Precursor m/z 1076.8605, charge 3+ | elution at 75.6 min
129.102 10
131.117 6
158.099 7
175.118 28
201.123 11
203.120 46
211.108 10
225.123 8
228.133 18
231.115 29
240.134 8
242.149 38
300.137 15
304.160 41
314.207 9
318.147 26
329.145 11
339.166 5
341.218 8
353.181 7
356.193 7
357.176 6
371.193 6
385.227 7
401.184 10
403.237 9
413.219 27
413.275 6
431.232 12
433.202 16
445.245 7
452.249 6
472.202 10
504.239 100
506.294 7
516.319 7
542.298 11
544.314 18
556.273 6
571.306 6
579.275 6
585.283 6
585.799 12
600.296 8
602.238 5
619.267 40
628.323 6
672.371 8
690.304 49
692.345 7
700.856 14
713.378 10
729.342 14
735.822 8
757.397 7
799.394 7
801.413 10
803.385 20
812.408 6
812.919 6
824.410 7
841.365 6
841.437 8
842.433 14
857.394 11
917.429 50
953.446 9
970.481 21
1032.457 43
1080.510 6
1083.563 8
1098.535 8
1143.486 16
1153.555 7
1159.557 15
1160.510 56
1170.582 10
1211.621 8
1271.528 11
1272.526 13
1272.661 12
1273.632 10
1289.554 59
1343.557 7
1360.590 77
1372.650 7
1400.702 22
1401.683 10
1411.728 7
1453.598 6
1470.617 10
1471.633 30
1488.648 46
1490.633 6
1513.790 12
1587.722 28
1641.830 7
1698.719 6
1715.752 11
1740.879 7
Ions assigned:
175.118  y(1)
304.160  y(2)
433.202  y(3)
504.239  y(4)
619.267  y(5)
690.304  y(6)
803.385  y(7)
917.429  y(8)
1032.457  y(9)
1160.510  y(10)
1289.554  y(11)
1360.590  y(12)
1488.648  y(13)
1587.722  y(14)
231.115  b(2)
318.147  b(3)
431.232  b(4)
544.314  b(5)
672.371  b(6)
801.413  b(7)
1159.557  b(10)
1400.702  b(12)
700.856  b(12)++
1513.790  b(13)
757.397  b(13)++
602.238  y(5)-NH3
1143.486  y(10)-NH3
1272.526  y(11)-NH3
1343.557  y(12)-NH3
1471.633  y(13)-NH3
735.822  y(13)-H2O++
300.137  b(3)-H2O
413.219  b(4)-H2O
692.345  b(12)-NH3++
812.919  b(14)-NH3++
203.120  a(2)
403.237  a(4)
516.319  a(5)
201.123  internal SL
228.133  internal QV
242.149  internal LQ
314.207  internal SLL
329.145  internal QAE
341.218  internal LQV
353.181  internal LQE-H2O
356.193  internal QVQ
357.176  internal DLQ
371.193  internal LQE
413.275  internal VSLL
472.202  internal N[Deamidated]DLQ
Top candidate: MVSLLQEKN[Deamidated]DLQLQVQAEQDNLADAEER 0.98
Mods: deamidation on N9 | Cleavages seen: 23 of 27 | Protein: Myosin-7 (MYH7, P12883) | Protein positions: 877-904 | Taxon: Homo sapiens | Stretches of unproven order: M1-V2, K8-D10, L11-Q12

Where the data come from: Derived from Homo sapiens. The sample: clinical group: histologically normal; time: adult; material: heart; extract: SDS-PAGE gel protein fractionation; method: gel fractionation, LTQ Orbitrap Elite; fraction: 03. The protease used was trypsin. Fragmentation method: HCD.